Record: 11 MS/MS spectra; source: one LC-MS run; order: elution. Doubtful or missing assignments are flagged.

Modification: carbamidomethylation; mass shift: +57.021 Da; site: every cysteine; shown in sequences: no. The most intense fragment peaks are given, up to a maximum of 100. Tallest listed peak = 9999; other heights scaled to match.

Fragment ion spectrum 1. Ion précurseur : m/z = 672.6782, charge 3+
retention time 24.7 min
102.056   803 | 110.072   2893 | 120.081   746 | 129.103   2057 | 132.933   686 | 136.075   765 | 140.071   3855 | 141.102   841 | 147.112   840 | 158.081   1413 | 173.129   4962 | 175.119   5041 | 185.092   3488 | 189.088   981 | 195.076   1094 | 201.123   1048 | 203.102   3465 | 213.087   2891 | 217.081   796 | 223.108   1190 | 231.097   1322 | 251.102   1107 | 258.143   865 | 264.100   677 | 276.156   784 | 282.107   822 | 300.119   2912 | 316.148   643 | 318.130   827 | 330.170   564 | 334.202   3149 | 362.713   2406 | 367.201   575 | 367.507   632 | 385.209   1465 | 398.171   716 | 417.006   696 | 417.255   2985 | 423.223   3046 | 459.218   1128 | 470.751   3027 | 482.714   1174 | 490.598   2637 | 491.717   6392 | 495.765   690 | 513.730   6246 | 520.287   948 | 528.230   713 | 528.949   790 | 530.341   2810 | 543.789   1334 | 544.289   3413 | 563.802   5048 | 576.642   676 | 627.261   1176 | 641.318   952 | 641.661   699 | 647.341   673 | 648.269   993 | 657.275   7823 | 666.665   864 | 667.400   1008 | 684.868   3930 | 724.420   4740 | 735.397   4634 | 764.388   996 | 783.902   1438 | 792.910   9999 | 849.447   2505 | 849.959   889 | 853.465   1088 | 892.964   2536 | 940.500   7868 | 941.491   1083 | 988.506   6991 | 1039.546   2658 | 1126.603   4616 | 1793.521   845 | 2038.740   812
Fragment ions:
175.119  y1
735.397  y12^2
849.447  y14^2
203.102  b2
318.130  b3
185.092  b2-H2O
300.119  b3-H2O
528.230  b5-H2O
666.665  precursor-NH3^3
102.056  imm E
Peptide call: TTDDIVLDRPEDTRGRR with an M+1 precursor [likely, 65%]

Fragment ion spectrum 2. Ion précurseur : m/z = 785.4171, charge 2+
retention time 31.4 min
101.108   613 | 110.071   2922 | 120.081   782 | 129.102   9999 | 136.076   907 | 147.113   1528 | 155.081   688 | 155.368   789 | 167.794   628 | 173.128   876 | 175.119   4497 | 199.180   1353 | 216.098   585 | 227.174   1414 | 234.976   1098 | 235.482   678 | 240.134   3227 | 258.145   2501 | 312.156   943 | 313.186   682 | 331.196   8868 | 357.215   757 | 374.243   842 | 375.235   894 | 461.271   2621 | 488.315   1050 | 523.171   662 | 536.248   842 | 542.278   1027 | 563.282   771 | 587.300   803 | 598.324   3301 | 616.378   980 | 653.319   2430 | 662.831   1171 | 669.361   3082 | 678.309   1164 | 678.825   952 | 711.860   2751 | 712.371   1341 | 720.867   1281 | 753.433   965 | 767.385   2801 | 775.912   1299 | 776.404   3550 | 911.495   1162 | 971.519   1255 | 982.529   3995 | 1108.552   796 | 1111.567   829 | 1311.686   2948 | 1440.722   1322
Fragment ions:
147.113  y1
374.243  y3
461.271  y4
598.324  y5
669.361  y6
911.495  y8
982.529  y9
1111.567  y10
1311.686  y12
1440.722  y13
720.867  y13^2
258.145  b2
587.300  b5
971.519  b9
1108.552  b10
711.860  b13^2
129.102  y1-H2O
357.215  y3-NH3
240.134  b2-H2O
653.319  b12-H2O^2
101.108  a1
775.912  precursor-H2O^2
776.404  precursor-NH3^2
216.098  internal SQ
110.071  imm H
Peptide call: KESLEAEIAHSQVK with an M+1 precursor [near certain, 99%]

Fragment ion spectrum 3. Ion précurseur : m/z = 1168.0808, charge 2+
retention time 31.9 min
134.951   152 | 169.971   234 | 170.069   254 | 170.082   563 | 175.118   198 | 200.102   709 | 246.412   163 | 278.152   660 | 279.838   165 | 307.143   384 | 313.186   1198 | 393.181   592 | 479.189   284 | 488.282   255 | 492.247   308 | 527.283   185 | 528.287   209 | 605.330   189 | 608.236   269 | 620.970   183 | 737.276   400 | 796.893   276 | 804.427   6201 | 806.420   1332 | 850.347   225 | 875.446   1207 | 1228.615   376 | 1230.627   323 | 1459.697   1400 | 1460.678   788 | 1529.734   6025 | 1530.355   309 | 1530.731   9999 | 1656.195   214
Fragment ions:
175.118  y1
605.330  y5
313.186  b3
Peptide call: LQAQLSHVSREHSQETESLR [long shot, 25%]

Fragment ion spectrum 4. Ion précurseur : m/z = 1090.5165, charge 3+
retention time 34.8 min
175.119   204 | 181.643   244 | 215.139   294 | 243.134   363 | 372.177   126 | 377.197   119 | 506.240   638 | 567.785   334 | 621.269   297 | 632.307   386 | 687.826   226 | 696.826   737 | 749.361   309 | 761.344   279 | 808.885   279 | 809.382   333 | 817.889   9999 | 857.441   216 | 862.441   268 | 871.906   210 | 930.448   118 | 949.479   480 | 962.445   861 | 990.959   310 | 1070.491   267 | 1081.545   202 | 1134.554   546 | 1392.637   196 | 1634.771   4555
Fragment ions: no ion series assigned
Peptide call: unidentified

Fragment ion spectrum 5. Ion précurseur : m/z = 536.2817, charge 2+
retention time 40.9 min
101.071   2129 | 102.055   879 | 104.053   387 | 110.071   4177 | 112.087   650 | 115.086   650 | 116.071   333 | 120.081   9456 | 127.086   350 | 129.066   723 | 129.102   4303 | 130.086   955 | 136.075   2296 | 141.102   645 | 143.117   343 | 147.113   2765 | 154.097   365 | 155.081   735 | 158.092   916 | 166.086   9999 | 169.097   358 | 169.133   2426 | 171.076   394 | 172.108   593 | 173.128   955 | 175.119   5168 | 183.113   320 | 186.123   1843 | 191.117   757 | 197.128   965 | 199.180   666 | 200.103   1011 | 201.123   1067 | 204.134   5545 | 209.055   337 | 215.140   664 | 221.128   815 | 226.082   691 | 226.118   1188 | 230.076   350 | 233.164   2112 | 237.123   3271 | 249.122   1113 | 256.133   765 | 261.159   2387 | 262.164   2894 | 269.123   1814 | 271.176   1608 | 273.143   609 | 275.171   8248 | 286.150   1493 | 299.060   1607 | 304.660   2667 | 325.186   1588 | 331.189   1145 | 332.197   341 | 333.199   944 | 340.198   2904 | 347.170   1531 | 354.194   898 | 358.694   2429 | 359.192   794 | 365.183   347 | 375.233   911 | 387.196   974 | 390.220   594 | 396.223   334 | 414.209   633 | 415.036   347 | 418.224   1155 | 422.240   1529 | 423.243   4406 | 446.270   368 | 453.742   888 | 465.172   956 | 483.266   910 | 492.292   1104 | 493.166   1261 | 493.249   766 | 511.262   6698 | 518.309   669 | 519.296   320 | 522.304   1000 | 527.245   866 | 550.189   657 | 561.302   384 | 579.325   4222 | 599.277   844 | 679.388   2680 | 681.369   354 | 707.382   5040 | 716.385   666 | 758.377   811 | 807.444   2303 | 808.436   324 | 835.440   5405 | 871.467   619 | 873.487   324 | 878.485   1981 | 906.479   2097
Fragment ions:
166.086  y1
237.123  y2
365.183  y3
561.302  y5
286.150  b2
511.262  b4
256.133  b4^2
304.660  b5^2
707.382  b6
354.194  b6^2
835.440  b7
418.224  b7^2
906.479  b8
453.742  b8^2
347.170  y3-H2O
269.123  b2-NH3
493.249  b4-H2O
102.055  a1
483.266  a4
679.388  a6
807.444  a7
878.485  a8
325.186  internal QPV
396.223  internal PVQA
422.240  internal PQPV
101.071  imm Q
112.087  imm R-NH3
120.081  imm F
Peptide call: ERPQPVQAF [near certain, 98%]

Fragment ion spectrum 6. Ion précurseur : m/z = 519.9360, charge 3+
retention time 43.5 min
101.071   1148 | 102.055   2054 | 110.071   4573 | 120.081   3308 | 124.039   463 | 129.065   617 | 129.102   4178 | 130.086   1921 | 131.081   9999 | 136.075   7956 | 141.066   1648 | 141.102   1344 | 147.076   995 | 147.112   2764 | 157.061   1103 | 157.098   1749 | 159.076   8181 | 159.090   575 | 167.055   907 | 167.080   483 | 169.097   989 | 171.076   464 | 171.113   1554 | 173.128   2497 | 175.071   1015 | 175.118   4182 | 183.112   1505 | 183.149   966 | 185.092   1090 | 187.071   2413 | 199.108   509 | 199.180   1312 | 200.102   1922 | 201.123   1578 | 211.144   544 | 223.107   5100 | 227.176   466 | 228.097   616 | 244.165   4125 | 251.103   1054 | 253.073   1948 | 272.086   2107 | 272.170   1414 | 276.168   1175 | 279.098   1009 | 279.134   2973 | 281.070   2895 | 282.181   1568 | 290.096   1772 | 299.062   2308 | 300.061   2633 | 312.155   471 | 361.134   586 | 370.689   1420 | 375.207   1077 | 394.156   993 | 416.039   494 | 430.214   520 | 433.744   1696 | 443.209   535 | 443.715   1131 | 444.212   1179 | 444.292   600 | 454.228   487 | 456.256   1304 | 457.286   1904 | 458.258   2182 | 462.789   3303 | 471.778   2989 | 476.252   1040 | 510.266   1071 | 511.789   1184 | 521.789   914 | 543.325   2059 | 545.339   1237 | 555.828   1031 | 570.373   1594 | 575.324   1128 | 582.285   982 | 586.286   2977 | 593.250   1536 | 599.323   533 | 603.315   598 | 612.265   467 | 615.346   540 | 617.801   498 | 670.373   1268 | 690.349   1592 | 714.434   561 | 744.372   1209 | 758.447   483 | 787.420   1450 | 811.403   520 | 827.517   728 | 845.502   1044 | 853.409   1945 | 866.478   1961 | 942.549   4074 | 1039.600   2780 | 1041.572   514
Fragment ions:
175.118  y1
272.170  y2
457.286  y4
570.373  y5
845.502  y7
942.549  y8
471.778  y8^2
1039.600  y9
555.828  y10^2
159.076  b2
511.789  y9-NH3^2
141.066  b2-H2O
228.097  b3-H2O
131.081  a2
272.086  internal SSD-H2O
290.096  internal SSD
361.134  internal ASSD
101.071  imm Q
120.081  imm F
Peptide call: SASSDAPPFQLGKPR [near certain, 99%]

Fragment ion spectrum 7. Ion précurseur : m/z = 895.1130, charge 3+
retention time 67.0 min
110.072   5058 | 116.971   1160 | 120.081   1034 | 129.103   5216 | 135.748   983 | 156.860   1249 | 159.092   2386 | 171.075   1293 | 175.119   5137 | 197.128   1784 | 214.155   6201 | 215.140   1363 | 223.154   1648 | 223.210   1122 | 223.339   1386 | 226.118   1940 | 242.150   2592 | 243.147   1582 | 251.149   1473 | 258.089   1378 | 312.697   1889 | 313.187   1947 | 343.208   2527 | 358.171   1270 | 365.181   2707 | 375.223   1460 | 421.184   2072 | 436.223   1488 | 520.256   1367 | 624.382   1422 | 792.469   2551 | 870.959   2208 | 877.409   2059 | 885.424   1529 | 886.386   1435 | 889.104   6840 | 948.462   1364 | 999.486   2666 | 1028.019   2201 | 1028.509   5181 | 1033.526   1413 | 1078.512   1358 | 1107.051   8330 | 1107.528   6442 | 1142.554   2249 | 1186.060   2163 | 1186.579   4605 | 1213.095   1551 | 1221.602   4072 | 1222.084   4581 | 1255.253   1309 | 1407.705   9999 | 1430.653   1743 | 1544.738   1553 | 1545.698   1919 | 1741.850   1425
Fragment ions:
175.119  y1
343.208  y3
624.382  y6
312.697  y6^2
792.469  y8
1407.705  y15
870.959  y18^2
999.486  y20^2
1028.019  y21^2
1078.512  y22^2
1107.051  y23^2
1142.554  y24^2
1186.060  y25^2
1221.602  y26^2
242.150  b2
313.187  b3
1213.095  y26-NH3^2
214.155  a2
889.104  precursor-H2O^3
197.128  internal PV
258.089  internal PC
110.072  imm H
Peptide call: QLASAGTGPCPVHPASN[+0.9840]GTSPAPALPAR [likely, 80%]

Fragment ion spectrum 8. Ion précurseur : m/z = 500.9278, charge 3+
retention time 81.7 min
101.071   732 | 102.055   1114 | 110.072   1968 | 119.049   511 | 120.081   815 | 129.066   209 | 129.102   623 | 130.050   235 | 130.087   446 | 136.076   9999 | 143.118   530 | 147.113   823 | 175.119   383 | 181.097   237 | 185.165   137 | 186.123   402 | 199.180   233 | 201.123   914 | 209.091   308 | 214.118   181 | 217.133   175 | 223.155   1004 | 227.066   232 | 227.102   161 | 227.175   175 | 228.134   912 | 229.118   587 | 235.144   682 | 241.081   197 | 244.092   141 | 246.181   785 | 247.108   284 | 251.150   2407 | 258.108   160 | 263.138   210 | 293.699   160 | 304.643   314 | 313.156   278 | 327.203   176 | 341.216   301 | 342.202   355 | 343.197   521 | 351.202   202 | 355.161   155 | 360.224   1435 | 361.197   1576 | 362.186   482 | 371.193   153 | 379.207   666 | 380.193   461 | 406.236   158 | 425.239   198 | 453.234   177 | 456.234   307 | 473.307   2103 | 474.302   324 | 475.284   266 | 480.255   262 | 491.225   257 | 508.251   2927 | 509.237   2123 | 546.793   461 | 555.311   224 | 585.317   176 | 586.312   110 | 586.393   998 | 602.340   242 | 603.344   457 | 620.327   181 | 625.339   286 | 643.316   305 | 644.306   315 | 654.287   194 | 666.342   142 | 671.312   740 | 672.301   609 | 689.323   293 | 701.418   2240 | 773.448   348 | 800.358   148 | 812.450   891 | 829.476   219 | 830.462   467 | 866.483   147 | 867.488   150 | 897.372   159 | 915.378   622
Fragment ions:
147.113  y1
246.181  y2
360.224  y3
473.307  y4
586.393  y5
293.699  y5^2
701.418  y6
829.476  y7
251.150  b2
380.193  b3
509.237  b4
672.301  b5
800.358  b6
915.378  b7
129.102  y1-H2O
130.087  y1-NH3
343.197  y3-NH3
812.450  y7-NH3
406.236  y7-H2O^2
362.186  b3-H2O
491.225  b4-H2O
654.287  b5-H2O
897.372  b7-H2O
223.155  a2
644.306  a5
186.123  internal NV-CO
199.180  internal LL-CO
201.123  internal DL-CO
214.118  internal NV
227.175  internal LL
228.134  internal LN
229.118  internal DL
244.092  internal QD
327.203  internal LNV
341.216  internal LLN
342.202  internal DLL
101.071  imm Q
102.055  imm E
110.072  imm H
136.076  imm Y
Peptide call: HLQ[+0.9840]EYQDLLNVK [toss-up, 55%]; or HLQEYQ[+0.9840]DLLNVK [toss-up, 40%]

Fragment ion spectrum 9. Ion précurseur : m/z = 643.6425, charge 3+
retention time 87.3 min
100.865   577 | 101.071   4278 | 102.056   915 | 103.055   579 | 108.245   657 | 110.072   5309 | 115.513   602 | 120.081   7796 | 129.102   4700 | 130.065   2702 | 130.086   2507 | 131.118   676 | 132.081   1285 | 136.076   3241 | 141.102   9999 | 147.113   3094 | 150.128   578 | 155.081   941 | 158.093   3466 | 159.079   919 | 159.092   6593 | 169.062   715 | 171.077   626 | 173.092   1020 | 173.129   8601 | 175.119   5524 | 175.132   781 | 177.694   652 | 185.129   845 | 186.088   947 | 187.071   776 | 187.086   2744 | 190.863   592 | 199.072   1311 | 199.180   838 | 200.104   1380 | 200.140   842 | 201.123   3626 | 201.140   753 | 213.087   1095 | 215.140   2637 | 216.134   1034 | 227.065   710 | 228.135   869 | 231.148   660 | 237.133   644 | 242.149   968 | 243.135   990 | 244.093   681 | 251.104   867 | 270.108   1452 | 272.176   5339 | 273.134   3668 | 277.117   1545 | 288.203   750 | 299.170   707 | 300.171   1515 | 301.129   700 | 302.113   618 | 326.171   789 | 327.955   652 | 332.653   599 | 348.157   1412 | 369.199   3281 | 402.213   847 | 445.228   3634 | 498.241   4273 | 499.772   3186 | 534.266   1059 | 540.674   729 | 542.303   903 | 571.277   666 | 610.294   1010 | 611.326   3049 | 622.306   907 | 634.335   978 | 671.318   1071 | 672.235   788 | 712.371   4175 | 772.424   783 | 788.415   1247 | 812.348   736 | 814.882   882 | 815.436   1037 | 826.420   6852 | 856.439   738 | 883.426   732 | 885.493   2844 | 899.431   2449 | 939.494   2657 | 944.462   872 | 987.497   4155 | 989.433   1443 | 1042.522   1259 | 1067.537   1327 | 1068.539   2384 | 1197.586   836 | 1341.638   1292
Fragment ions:
175.119  y1
369.199  y3
498.241  y4
611.326  y5
712.371  y6
826.420  y7
939.494  y8
1068.539  y9
1197.586  y10
1341.638  y12
671.318  y12^2
814.882  y15^2
300.171  b2
989.433  b9
158.093  y1-NH3
272.176  a2
102.056  imm E
110.072  imm H
159.092  imm W
Peptide call: LWDTASGEELNTLEGHR with an M+1 precursor [near certain, 99%]

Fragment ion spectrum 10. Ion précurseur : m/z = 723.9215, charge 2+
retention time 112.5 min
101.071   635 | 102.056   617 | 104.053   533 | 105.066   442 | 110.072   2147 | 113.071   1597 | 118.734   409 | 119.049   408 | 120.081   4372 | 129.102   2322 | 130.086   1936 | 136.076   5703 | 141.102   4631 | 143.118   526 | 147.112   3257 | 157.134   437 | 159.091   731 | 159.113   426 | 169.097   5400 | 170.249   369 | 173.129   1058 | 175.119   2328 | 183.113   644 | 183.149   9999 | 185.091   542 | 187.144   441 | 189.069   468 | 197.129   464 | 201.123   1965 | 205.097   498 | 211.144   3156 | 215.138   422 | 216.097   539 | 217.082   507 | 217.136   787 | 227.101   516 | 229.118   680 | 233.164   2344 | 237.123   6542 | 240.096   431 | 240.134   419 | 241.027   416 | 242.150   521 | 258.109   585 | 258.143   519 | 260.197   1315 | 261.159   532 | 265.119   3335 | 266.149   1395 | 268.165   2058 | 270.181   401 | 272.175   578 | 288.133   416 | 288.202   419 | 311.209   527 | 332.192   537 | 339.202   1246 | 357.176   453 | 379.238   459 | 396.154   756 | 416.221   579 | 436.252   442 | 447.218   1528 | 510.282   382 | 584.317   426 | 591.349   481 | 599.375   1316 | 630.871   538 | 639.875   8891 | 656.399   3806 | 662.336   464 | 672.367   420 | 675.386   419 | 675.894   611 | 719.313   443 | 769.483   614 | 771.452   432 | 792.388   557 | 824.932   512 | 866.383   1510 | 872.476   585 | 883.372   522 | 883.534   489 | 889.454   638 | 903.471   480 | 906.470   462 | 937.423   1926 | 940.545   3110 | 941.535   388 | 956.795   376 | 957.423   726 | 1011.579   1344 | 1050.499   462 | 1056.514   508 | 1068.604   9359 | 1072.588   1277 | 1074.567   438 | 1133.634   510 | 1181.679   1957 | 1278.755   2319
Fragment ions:
147.112  y1
260.197  y2
599.375  y5
656.399  y6
769.483  y7
883.534  y8
940.545  y9
1011.579  y10
1068.604  y11
1181.679  y12
591.349  y12^2
1278.755  y13
639.875  y13^2
675.386  y14^2
169.097  b2
266.149  b3
379.238  b4
436.252  b5
1074.567  b12
129.102  y1-H2O
130.086  y1-NH3
630.871  y13-H2O^2
141.102  a2
242.150  internal LGA
268.165  internal PLG
339.202  internal APLG
102.056  imm E
Peptide call: PAPLGAGNLGPELIK [near certain, 99%]

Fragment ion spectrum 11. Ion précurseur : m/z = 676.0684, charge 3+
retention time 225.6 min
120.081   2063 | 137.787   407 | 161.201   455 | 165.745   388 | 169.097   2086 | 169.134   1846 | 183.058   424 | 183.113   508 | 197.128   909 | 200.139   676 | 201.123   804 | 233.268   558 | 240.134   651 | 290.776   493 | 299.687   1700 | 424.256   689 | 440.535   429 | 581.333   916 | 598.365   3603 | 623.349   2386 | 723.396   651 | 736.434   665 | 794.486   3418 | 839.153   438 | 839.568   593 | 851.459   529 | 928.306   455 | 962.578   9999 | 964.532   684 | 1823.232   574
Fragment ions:
598.365  y6
299.687  y6^2
794.486  y8
962.578  y10
581.333  b6
723.396  b8
851.459  b9
964.532  b10
201.123  a2
169.097  internal PA
169.134  internal VP-CO
197.128  internal VP
240.134  internal PAA
424.256  internal PAALA
Peptide call: LDPAALAAQLVPAPVPAAALR with an M+1 precursor [very likely, 90%]

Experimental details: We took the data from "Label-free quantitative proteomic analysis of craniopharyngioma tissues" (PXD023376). The biological material was derived from Homo sapiens. Label-free proteomic comparison of the two craniopharyngioma subtypes, adamantinomatous (ACP) and papillary (PCP), using frozen tumor tissue. Six ACP and six PCP tumors were each analysed by single-run LC-MS/MS to find subtype-associated protein changes. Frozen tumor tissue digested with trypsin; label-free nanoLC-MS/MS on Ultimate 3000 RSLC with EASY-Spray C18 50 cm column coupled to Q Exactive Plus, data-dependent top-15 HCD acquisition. Sample conditions: material: tumor tissue; clinical group: adamantinomatous craniopharyngioma. The digesting enzyme was trypsin. Spectra were recorded on Q Exactive Plus using HCD fragmentation.